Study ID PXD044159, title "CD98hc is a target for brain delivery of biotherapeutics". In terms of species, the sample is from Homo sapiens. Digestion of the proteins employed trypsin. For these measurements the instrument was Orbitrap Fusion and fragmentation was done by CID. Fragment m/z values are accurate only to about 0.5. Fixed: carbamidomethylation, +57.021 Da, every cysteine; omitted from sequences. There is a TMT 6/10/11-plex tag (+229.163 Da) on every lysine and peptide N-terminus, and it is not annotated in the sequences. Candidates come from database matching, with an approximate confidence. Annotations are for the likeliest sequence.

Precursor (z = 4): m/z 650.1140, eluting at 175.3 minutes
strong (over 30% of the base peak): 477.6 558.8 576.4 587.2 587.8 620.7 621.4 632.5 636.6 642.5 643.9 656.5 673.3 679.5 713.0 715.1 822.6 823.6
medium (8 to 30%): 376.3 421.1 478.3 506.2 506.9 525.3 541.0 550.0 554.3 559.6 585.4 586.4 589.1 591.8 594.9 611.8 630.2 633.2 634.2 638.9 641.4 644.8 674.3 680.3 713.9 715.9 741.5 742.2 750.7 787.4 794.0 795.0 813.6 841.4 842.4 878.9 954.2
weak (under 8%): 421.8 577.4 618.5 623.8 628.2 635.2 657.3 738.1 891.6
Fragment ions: y9^2 558.8, y11^2 +LG 643.9, y12^2 +A 679.5, y13^2 +A 715.1, y14^2 +A 750.7, y15^2 +S 794.0, y16^2 +G 822.6, y17^2 +L 878.9, y19^3 +PA 642.5, b4 673.3, b6 +PA 841.4, b11^2 620.7, b12^2 +A 656.5, b13^2 +L 713.0, b14^2 +G 741.5, b16^2 +YH 891.6, b4+i 674.3, b6+i 842.4
Plausible peptides:
* VSWAPALGSAAALGYHVQFGPLR | firm
Formula: C119[13C]4H186N31[15N]O30
Calculated mass: 2596.4117 Da
Precursor mass error: +5.8 ppm
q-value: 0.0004
Taxon: Homo sapiens
Observed mass: 2596.427 Da
Residues whose order the peaks leave open: V1-A4, P5-A6, Y15-H16, V17-R23